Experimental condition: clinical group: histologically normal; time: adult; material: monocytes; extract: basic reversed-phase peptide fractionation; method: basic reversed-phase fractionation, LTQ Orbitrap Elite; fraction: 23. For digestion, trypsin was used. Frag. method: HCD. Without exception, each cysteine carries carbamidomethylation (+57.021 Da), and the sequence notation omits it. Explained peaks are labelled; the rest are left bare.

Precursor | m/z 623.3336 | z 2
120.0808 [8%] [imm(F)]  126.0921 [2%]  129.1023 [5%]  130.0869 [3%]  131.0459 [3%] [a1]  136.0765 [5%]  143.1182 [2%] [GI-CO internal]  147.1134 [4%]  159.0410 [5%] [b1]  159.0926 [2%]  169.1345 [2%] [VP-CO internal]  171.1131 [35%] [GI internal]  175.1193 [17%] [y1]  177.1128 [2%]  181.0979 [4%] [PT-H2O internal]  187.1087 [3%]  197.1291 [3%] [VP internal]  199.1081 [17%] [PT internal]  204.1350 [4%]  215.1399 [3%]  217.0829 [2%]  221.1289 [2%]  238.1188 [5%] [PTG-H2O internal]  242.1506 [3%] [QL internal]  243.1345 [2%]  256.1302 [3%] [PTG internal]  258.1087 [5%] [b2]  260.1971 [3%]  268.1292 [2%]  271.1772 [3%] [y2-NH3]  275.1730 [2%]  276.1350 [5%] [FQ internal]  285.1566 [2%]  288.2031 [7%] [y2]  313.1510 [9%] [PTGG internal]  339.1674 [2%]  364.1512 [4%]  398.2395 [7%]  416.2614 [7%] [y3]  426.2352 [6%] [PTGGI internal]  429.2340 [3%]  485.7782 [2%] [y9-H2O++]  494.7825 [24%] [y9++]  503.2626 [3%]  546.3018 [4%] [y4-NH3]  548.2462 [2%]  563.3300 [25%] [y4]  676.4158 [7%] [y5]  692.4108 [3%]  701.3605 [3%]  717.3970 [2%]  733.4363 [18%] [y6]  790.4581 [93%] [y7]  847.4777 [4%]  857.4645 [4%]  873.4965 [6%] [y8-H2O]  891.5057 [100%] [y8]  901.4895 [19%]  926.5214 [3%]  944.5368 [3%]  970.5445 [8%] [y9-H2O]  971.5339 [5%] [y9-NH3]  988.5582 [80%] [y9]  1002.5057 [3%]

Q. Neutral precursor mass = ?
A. 1244.653 Da. Working: subtract the proton mass 1.00728 from the m/z, then multiply by 2.

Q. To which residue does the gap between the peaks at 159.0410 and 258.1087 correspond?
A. A gap of 99.0677 fits valine (V), residue mass 99.0684.

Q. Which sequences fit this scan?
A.
* [Carbamyl]-DVPTGGIFQLR (0.99)

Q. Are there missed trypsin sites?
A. No missed sites.

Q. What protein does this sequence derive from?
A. Kinesin-like protein KIF13B (KIF13B, Q9NQT8), residues 1014 to 1024.

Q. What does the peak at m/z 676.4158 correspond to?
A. That's y5 at m/z 676.4158, in other words the last 5 residues (IFQLR), charge 1+.

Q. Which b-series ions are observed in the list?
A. b1 and b2.